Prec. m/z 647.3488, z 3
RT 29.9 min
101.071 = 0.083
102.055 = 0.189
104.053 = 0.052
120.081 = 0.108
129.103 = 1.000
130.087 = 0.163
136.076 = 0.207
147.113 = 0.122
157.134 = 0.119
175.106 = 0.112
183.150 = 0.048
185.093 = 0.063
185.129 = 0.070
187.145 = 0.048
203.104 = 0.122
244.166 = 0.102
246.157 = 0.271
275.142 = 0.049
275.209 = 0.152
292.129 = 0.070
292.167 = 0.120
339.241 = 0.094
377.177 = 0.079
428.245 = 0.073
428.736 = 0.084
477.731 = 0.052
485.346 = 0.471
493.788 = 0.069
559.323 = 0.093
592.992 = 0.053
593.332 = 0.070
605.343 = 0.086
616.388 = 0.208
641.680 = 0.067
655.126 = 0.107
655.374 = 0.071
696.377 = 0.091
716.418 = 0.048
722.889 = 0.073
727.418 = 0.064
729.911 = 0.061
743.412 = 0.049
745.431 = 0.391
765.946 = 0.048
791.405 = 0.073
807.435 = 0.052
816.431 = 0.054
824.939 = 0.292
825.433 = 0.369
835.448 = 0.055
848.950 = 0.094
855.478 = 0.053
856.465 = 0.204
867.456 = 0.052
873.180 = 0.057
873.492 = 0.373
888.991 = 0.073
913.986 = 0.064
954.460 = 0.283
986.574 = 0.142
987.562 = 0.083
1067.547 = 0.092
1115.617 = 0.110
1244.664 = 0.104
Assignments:
- 147.11: y1 +K
- 275.21: y2 +K
- 485.35: y4 +PI
- 616.39: y5 +M
- 745.43: y6 +E
- 873.49: y7 +Q
- 986.57: y8 +L
- 493.79: y8++
- 1115.62: y9 +E
- 1244.66: y10 +E
- 722.89: y12++ +SL
- 824.94: y14++ +GF
- 888.99: y15++ +K
- 592.99: y15+++
- 292.17: b2 +YK
- 696.38: b6
- 954.46: b8 +EE
- 477.73: b8++
- 1067.55: b9 +L
- 129.10: y1-H2O
- 130.09: y1-NH3
- 727.42: y6-H2O
- 855.48: y7-H2O
- 856.47: y7-NH3
- 428.25: y7-H2O++
- 428.74: y7-NH3++
- 816.43: y14-NH3++
- 275.14: b2-NH3
- 292.13: GFS internal
- 339.24: PIK internal
- 101.07: Q immonium
- 102.06: E immonium
- 104.05: M immonium
- 120.08: F immonium
- 136.08: Y immonium
- 593.33: y15+++ 13C
Shortlist:
  YKGFSLEELQEMPIKK (confidence 0.99)
Elemental formula: C89H142N20O26S
Monoisotopic mass: 1939.0125 Da
Mass error: +6.2 ppm
Cleavages seen: 12 of 15
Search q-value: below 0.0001
From protein: Small ribosomal subunit protein uS19 (rps19, Q6LX07)
Residues: 33-48
Taxon: Methanococcus maripaludis
Residues the ladder does not order: G3-F4, S5-L6, P13-I14

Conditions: Species listed for the study: Nitratidesulfovibrio vulgaris str. Hildenborough and Methanococcus maripaludis S2. Sample conditions: material: whole cells; medium: CCMA medium, anaerobic, 37 °C; time: stationary phase. Digestion enzyme: trypsin. Fragmentation was carried out by HCD, with Orbitrap Exploris 480 as the instrument.